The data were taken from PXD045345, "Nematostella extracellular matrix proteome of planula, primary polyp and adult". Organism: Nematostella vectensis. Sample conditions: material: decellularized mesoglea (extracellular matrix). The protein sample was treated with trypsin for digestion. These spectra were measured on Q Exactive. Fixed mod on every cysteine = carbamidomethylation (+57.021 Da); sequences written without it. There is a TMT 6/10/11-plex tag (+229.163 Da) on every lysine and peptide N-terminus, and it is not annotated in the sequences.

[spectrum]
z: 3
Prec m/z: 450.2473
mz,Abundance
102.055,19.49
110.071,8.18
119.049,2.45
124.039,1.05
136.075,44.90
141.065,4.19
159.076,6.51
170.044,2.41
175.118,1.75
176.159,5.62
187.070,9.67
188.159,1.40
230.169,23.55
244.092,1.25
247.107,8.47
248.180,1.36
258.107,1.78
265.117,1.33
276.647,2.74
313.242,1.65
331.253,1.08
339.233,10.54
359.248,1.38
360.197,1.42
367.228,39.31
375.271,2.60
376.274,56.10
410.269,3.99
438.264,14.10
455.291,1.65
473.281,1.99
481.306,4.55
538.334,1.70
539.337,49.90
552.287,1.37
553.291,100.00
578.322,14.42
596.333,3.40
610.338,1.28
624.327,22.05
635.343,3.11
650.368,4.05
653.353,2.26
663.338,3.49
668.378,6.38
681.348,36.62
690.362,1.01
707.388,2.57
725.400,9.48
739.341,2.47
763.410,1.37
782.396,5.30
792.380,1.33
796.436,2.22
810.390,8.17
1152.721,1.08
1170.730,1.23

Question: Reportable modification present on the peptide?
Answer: No, there is none to report.

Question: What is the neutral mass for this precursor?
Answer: 1347.720 Da, where the mass equals 3 times (m/z − 1.00728).

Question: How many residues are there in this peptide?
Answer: The peptide has 8 residues.

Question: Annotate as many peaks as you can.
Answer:
mz,ion
376.27,y1
539.34,y2
668.38,y3
725.40,y4
796.44,y5
367.23,b1
438.26,b2
553.29,b3
624.33,b4
681.35,b5
810.39,b6
359.25,y1-NH3
650.37,y3-H2O
707.39,y4-H2O
663.34,b5-H2O
792.38,b6-H2O
339.23,a1
410.27,a2
596.33,a4
653.35,a5
782.40,a6
159.08,int AD-CO
187.07,int AD
244.09,int DAG
258.11,int ADA
102.06,imm(E)
110.07,imm(H)
136.08,imm(Y)
230.17,cleaved tag

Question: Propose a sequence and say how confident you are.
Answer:
  HADAGEYK 99%

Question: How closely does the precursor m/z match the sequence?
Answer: The m/z should be 450.2469 in theory, so the error is +0.9 ppm.